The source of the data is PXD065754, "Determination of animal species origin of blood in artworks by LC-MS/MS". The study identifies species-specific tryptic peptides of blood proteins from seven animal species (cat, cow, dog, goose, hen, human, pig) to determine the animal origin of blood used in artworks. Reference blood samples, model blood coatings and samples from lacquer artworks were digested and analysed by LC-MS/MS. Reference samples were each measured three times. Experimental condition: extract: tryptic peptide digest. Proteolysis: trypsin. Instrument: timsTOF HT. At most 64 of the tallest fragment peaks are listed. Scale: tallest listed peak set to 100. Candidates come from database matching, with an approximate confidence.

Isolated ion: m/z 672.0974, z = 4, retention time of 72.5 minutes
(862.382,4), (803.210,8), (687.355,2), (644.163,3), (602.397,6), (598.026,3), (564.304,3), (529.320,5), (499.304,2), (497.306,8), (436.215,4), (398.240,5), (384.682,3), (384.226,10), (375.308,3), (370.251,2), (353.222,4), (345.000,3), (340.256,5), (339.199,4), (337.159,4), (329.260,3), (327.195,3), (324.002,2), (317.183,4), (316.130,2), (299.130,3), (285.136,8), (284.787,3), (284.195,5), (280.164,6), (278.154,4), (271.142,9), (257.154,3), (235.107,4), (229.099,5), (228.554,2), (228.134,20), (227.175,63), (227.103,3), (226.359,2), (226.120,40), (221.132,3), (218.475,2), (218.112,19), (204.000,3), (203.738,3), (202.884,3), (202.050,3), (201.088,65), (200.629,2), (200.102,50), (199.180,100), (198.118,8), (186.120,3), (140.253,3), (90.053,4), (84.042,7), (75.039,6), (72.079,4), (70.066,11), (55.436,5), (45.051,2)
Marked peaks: 199.18 a2, 201.09 y2-NH3, 227.18 b2, 200.10 y2-H2O, 228.13 int(QV), 218.11 y2, 70.07 immonium P, 497.31 b5, 284.20 b3, 398.24 b4, 317.18 y3, 72.08 immonium V, 90.05 y1
Sequences that fit:
#1 LLGNVLVC(+57.02)VLAHHFGHDFNPQVQA 90%
Modified residues: carbamidomethylation on C8 | Elemental formula: C122H185N35O32S | Calculated monoisotopic mass: 2684.3646 Da | Error: -1.5 ppm | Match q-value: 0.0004 | Cleavage: one end was not made by the enzyme | Order taken from the database: L6-Q21